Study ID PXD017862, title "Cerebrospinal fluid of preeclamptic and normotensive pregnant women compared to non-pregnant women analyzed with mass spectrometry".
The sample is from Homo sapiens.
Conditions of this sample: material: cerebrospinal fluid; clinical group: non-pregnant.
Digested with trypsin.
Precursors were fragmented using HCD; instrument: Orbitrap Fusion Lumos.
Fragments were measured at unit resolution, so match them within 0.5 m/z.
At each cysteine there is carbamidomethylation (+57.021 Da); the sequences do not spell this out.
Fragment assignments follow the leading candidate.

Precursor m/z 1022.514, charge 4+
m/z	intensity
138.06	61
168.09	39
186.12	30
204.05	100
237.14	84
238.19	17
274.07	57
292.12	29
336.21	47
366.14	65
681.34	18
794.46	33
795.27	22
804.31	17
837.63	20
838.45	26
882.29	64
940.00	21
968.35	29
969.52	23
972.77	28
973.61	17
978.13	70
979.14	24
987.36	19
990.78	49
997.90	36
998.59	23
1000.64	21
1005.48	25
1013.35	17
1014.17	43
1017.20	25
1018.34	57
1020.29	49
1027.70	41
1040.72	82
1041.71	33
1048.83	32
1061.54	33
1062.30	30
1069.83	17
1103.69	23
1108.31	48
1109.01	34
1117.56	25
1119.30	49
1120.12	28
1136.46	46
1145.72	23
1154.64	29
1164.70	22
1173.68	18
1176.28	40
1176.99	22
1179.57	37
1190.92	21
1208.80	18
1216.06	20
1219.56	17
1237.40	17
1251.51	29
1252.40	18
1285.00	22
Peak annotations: {"237.14": "b(2)", "336.21": "b(3)", "681.34": "b(6)", "804.31": "y(7)", "968.35": "b(9)", "1018.34": "parent-H2O++++", "1040.72": "y(30)+++", "1117.56": "y(32)+++", "1136.46": "y(33)+++", "1176.28": "y(23)++", "1179.57": "y(34)+++", "1219.56": "y(11)", "1251.51": "y(36)+++"}
Best candidate: VHVSEEGTEPEAMLQVLGPKPALPAGTEDTAKEDAAN[Deamidated]RK
Assignment confidence: 40%
Lower-ranked matches: VHVSEEGTEPEAMLQ[Deamidated]VLGPKPALPAGTEDTAKEDAANRK (20%); VHVSEEGTEPEAMLQVLGPKPALPAGTEDTAKEDAANRK selected as M+1 (10%)
Observed mass: 4086.027 Da